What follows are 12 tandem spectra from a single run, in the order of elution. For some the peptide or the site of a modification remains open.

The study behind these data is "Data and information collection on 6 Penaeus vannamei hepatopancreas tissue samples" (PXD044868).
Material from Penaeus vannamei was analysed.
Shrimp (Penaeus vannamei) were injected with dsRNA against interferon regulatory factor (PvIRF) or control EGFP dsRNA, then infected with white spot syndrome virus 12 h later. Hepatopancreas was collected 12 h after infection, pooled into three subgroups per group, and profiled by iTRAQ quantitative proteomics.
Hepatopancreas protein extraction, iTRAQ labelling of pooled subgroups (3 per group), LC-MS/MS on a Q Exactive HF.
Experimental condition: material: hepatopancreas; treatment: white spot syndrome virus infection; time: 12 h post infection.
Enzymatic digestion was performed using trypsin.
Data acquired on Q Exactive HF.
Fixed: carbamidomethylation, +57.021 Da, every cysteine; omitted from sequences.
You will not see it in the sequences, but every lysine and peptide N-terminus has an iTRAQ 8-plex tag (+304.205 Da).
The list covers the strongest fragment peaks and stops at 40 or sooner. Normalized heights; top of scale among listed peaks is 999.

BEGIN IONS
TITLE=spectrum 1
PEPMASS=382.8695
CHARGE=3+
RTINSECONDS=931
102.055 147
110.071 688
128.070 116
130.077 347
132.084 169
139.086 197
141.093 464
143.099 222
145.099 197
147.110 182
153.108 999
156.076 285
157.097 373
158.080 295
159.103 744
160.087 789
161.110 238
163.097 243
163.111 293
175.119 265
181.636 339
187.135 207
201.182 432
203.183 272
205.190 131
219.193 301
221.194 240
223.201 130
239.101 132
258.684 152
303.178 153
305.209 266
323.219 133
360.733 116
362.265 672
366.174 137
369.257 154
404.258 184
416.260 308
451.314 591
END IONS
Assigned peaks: no assignments
Peptide call: unknown

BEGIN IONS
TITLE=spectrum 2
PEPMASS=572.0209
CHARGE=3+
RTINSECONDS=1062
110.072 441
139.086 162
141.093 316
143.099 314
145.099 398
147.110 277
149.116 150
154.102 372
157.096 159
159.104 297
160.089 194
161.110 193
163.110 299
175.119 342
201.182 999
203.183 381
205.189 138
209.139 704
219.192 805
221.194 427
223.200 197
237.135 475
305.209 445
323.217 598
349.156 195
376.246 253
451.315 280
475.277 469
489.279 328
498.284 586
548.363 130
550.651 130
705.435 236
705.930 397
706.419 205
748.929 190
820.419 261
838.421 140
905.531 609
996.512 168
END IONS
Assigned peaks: no assignments
Peptide call: unassigned

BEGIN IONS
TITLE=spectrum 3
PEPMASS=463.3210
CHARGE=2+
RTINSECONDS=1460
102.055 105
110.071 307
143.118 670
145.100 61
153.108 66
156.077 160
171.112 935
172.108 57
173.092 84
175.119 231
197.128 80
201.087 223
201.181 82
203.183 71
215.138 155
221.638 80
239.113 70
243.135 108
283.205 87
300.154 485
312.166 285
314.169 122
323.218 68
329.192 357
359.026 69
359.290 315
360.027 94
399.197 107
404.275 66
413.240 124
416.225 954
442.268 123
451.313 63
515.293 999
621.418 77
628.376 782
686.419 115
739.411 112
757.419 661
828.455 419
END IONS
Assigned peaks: no assignments
Peptide call: unknown

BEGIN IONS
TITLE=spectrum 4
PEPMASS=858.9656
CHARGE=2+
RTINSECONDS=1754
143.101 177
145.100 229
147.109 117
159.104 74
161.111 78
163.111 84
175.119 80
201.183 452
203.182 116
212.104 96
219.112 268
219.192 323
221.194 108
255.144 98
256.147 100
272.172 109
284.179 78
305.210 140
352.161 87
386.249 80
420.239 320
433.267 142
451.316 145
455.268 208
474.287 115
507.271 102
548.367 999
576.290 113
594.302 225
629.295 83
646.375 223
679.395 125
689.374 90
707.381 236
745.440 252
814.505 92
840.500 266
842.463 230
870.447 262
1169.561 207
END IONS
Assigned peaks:
  451.32 y1 +K
  548.37 y2 +P
  420.24 b1 +D
  507.27 b2 +S
  594.30 b3 +S
  707.38 b4 +L
  870.45 b5 +Y
  1169.56 b8 +PSD
  646.38 y3-NH3
  576.29 b3-H2O
  689.37 b4-H2O
  679.40 a4
  305.21 tag ion
Peptide call: DSSLYPSDPK
Estimated probability: 95%
Other candidates: -
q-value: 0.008

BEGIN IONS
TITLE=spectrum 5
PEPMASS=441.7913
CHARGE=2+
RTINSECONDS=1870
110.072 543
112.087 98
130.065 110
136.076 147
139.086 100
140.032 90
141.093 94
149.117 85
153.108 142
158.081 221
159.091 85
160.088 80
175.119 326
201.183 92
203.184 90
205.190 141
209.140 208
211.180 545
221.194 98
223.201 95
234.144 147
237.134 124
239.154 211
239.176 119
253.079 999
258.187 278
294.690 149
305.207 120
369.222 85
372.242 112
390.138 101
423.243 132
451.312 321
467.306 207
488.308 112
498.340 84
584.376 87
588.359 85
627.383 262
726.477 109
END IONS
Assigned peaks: no assignments
Peptide call: not identified

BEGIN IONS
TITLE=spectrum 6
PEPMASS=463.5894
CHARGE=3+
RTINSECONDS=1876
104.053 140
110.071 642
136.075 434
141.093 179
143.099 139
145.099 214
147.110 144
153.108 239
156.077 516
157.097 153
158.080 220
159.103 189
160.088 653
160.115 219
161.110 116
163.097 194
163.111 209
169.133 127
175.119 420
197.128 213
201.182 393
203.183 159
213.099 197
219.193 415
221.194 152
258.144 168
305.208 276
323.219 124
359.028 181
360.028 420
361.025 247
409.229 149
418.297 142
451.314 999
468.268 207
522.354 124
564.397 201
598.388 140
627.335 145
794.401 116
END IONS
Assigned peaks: no assignments
Peptide call: not identified

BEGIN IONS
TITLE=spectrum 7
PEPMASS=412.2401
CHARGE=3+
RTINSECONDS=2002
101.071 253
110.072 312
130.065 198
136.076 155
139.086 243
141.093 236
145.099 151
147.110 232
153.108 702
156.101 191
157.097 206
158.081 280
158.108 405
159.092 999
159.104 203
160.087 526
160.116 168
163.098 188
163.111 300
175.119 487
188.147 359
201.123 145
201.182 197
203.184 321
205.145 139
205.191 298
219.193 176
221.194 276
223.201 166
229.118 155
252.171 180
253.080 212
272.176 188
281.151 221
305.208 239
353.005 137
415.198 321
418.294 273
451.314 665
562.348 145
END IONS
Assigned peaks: no assignments
Peptide call: no peptide assigned

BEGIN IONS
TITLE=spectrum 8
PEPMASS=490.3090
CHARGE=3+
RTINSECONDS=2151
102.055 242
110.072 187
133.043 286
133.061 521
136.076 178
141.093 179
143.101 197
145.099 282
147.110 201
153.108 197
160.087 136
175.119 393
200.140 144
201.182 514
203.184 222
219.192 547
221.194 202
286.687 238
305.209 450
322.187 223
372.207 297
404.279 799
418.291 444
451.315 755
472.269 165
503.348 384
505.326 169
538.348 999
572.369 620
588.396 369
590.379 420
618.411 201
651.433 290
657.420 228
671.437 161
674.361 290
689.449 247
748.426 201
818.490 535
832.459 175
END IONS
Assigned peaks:
  451.32 y1 +K
  538.35 y2 +S
  651.43 y3 +I
  404.28 b1 +V
  503.35 b2 +V
  590.38 b3 +S
  689.45 b4 +V
  818.49 b5 +E
  572.37 b3-H2O
  671.44 b4-H2O
  102.06 Imm-E
  305.21 tag ion
Peptide call: VVSVEISK
Estimated probability: 99%
Other candidates: -
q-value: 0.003 | Source protein: Myelinprotein expression factor (C7M84_020322, A0A3R7LQP9) | Position in protein: 121-128

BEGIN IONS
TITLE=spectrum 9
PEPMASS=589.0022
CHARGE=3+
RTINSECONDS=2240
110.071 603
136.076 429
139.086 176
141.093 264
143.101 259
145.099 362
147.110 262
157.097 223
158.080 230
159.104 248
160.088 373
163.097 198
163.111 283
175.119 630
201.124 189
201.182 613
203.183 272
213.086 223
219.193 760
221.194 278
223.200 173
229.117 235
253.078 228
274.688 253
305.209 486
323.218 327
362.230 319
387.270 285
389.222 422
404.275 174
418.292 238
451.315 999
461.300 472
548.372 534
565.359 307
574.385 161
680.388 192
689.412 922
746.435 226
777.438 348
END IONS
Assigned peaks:
  451.32 y1 +K
  565.36 y2 +N
  680.39 y3 +D
  777.44 y4 +P
  389.22 y4++
  362.23 b1 +G
  461.30 b2 +V
  574.39 b3 +I
  689.41 b4 +D
  305.21 tag ion
Peptide call: GVIDIADPDNK
Estimated probability: 99%
Other candidates: -
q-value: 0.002 | Source protein: Protein SHQ1 homolog (C7M84_022095, A0A3R7T0Y7) | Position in protein: 131-141

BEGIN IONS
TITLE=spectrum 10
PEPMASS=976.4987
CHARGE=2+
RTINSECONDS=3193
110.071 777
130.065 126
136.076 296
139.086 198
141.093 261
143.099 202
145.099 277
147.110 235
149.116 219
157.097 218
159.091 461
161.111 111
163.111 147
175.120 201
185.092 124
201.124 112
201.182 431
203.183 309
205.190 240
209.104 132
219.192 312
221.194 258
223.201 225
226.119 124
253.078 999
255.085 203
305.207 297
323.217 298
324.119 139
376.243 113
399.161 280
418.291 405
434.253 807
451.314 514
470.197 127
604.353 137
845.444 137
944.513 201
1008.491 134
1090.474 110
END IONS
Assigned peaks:
  399.16 y3 +HDQ
  470.20 y4 +A
  1008.49 y9
  434.25 b1 +E
  845.44 b4 +PQW
  944.51 b5 +V
  110.07 Imm-H
  159.09 Imm-W
Peptide call: EPQWVPAAWLAHDQ
Estimated probability: 65%
Other candidates: -

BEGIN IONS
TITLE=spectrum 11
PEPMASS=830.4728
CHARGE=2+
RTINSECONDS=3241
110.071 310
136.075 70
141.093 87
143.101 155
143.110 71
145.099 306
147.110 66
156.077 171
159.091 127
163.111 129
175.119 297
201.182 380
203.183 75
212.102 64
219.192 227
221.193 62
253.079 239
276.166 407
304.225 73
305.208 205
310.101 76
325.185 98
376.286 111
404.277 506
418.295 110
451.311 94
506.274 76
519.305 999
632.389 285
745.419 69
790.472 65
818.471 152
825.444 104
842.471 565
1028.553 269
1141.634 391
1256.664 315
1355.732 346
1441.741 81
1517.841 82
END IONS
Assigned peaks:
  175.12 y1 +R
  276.17 y2 +T
  745.42 y7
  842.47 y8 +P
  1028.55 y9 +W
  1141.63 y10 +I
  1256.66 y11 +D
  404.28 b1 +V
  519.31 b2 +D
  632.39 b3 +I
  818.47 b4 +W
  825.44 y8-NH3
  376.29 a1
  790.47 a4
  212.10 int PGG
  325.19 int PGGL
  159.09 Imm-W
Peptide call: VDIWPGGLLETR
Estimated probability: 98%
Other candidates: -
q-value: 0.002 | Source protein: Dual oxidase 2 (C7M84_007990, A0A423TAX5) | Position in protein: 484-495

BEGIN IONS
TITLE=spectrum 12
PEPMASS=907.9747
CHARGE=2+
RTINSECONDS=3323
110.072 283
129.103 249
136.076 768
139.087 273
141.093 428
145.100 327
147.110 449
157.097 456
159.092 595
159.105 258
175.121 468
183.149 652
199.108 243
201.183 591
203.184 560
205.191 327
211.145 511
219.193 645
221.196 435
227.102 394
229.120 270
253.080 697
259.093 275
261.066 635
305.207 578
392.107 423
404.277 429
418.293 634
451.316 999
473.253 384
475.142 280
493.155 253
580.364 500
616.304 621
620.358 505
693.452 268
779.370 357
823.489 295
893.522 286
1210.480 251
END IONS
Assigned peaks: no assignments
Peptide call: not identified